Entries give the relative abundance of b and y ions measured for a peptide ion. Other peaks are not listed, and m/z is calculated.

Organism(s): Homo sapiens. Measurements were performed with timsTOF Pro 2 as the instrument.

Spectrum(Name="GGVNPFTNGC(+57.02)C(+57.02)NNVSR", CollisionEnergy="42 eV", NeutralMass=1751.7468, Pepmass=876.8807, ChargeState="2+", mz=[214.119, 328.162, 425.214, 475.262, 572.283, 589.305, 673.330, 749.336, 787.373, 909.367, 966.388, 1080.431, 1181.479, 1328.547, 1425.600], intensity=[53, 27, 73, 67, 41, 16, 39, 55, 34, 44, 100, 90, 84, 66, 49], ion=["b3", "b4", "b5", "y4", "b6", "y5", "b7", "y6", "b8", "y7", "y8", "y9", "y10", "y11", "y12"])

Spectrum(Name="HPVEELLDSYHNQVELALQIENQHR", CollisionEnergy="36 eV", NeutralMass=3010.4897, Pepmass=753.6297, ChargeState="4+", mz=[409.724, 440.236, 462.736, 463.230, 519.278, 554.279, 683.322, 705.357, 717.836, 725.394, 781.865, 796.406, 818.441, 831.400, 895.921, 924.465, 933.468, 952.463, 987.981, 1020.500, 1037.549, 1108.586, 1154.078, 1183.563, 1339.662], intensity=[31, 31, 38, 40, 37, 27, 100, 47, 49, 30, 40, 37, 26, 40, 23, 24, 22, 24, 21, 18, 24, 41, 9, 9, 22], ion=["b7(2+)", "y3", "y7(2+)", "b4", "y8(2+)", "y4", "y5", "b6", "b12(2+)", "y12(2+)", "b13(2+)", "y6", "b7", "b14(2+)", "b15(2+)", "y7", "b8", "b16(2+)", "b17(2+)", "b9", "y8", "y9", "y19(2+)", "b10", "y22(2+)"])

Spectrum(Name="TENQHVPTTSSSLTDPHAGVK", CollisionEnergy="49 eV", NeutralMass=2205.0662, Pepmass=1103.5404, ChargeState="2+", mz=[473.199, 511.299, 608.352, 610.258, 709.326, 824.426, 1024.542, 1095.506, 1198.606, 1497.754, 1598.729], intensity=[60, 40, 90, 100, 71, 79, 52, 78, 16, 7, 54], ion=["b4", "y5", "y6", "b5", "b6", "y8", "y10", "b10", "y12", "y15", "b15"])

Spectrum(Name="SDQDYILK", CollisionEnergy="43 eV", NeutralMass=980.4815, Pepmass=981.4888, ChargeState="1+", mz=[446.152, 536.344, 609.215, 722.299, 779.430, 835.383], intensity=[41, 59, 38, 100, 23, 100], ion=["b4", "y4", "b5", "b6", "y6", "b7"])

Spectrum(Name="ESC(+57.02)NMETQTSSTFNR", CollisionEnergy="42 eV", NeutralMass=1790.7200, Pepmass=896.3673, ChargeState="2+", mz=[436.230, 491.155, 537.278, 622.196, 624.310, 711.342, 751.239, 812.390, 852.286, 940.448, 1041.496, 1170.539, 1301.579], intensity=[51, 100, 58, 30, 65, 68, 49, 99, 76, 42, 37, 32, 36], ion=["y3", "b4", "y4", "b5", "y5", "y6", "b6", "y7", "b7", "y8", "y9", "y10", "y11"])

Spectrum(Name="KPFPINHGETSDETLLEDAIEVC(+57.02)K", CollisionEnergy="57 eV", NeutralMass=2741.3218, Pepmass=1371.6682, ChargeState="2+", mz=[535.254, 648.339, 719.376, 834.462, 963.445], intensity=[6, 57, 100, 35, 28], ion=["y4", "y5", "y6", "b7", "y8"])

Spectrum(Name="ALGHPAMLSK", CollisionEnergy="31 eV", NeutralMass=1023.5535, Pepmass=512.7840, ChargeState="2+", mz=[379.209, 476.262, 549.307, 646.359, 678.339, 783.418, 791.423, 840.440], intensity=[25, 39, 37, 100, 40, 18, 33, 42], ion=["b4", "b5", "y5", "y6", "b7", "y7", "b8", "y8"])

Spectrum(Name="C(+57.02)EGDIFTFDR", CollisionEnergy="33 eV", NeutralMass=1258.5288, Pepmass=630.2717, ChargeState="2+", mz=[462.129, 538.262, 575.213, 685.330, 798.414, 970.463, 1099.505], intensity=[84, 42, 65, 100, 56, 57, 16], ion=["b4", "y4", "b5", "y5", "y6", "y8", "y9"])

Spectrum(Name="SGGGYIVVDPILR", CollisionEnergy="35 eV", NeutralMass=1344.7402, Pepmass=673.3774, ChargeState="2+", mz=[288.203, 422.167, 498.340, 535.251, 613.367, 634.320, 712.435, 811.504, 924.588, 1087.651], intensity=[39, 71, 90, 36, 48, 34, 63, 100, 36, 52], ion=["y2", "b5", "y4", "b6", "y5", "b7", "y6", "y7", "y8", "y9"])